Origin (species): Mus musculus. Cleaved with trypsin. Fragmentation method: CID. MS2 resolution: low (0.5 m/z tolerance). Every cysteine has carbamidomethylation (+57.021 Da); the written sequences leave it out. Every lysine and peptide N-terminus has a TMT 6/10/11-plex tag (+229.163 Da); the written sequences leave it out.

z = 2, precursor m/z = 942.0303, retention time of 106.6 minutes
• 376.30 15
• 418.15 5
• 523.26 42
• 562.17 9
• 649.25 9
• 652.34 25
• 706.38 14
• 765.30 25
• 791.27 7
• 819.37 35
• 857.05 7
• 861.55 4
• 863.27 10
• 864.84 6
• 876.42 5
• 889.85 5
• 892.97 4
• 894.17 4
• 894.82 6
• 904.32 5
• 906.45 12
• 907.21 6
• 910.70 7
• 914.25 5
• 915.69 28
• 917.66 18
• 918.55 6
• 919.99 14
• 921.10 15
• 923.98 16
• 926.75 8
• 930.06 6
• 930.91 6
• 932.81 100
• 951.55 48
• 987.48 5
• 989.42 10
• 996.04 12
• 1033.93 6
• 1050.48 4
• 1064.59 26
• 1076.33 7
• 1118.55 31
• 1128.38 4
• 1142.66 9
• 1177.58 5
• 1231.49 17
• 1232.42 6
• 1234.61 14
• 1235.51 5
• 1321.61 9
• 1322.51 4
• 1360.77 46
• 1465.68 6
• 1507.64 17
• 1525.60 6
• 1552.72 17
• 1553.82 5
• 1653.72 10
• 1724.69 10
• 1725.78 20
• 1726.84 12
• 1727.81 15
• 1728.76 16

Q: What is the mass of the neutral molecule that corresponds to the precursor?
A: The expression (m/z − 1.00728) × 2 evaluates to 1882.046 Da.

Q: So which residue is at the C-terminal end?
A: It is lysine (K).

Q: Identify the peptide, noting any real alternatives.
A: TSGSSGLLGEIEFK (0.99)

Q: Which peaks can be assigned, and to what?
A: 376.30 y1, 418.15 b2, 523.26 y2, 562.17 b4, 649.25 b5, 652.34 y3, 706.38 b6, 765.30 y4, 819.37 b7, 876.42 y5-H2O, 932.81 precursor-H2O²⁺, 951.55 y6, 989.42 b9, 1064.59 y7, 1118.55 b10, 1177.58 y8, 1231.49 b11, 1232.42 b11 13C, 1234.61 y9, 1235.51 y9 13C, 1321.61 y10, 1322.51 y10 13C, 1360.77 b12, 1465.68 y12, 1507.64 b13, 1552.72 y13, 1553.82 y13 13C

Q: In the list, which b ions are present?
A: b2, b4, b5, b6, b7, b9, b10, b11, b12 and b13.

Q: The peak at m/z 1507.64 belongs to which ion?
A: The signal at m/z 1507.64 corresponds to b13, namely the first 13 residues (TSGSSGLLGEIEF), charge 1+.

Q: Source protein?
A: Brefeldin A-inhibited guanine nucleotide-exchange protein 3 (Arfgef3, Q3UGY8), residues 1042 to 1055.

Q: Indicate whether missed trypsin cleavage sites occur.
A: None were missed.